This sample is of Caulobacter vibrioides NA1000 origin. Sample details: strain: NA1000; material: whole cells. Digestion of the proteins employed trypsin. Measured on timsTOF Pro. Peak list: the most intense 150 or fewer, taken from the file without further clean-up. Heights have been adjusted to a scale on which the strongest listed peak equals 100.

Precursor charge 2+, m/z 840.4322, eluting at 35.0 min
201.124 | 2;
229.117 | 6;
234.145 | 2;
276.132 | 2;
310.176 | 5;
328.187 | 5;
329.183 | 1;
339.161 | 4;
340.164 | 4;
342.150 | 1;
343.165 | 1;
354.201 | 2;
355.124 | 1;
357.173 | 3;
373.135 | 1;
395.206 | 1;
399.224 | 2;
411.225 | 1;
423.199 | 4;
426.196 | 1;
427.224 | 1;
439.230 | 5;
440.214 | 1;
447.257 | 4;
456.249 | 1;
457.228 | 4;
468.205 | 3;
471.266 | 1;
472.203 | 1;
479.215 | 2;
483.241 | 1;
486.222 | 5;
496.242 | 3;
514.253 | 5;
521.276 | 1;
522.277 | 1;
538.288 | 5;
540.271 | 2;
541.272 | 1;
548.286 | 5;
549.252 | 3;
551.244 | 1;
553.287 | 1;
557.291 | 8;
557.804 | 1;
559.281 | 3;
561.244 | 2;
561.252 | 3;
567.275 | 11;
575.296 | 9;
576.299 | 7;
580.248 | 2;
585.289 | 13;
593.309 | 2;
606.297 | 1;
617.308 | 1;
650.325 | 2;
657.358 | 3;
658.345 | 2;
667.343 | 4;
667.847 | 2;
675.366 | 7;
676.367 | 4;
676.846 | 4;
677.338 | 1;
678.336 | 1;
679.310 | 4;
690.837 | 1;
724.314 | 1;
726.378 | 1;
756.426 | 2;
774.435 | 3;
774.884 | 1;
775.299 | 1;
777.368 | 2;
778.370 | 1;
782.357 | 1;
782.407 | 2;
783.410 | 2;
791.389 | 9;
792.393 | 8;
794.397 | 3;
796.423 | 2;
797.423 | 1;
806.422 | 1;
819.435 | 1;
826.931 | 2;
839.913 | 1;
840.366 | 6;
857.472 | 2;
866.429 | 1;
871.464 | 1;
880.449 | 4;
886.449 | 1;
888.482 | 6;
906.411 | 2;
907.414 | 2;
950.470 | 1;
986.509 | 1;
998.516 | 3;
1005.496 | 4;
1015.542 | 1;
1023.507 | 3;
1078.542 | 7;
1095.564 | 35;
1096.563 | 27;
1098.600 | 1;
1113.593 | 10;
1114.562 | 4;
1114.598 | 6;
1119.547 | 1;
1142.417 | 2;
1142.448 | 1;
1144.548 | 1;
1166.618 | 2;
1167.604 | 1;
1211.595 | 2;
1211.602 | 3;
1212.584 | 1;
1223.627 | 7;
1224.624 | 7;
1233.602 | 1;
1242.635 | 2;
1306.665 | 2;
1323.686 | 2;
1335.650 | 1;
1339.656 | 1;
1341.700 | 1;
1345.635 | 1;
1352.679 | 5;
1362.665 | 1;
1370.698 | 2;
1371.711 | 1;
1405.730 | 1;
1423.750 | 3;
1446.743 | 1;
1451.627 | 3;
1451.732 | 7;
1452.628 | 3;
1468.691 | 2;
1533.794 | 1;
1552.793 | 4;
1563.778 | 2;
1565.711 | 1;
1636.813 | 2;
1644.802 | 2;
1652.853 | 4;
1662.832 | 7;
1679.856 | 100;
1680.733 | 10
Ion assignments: no assignments
Interpretation: no confident match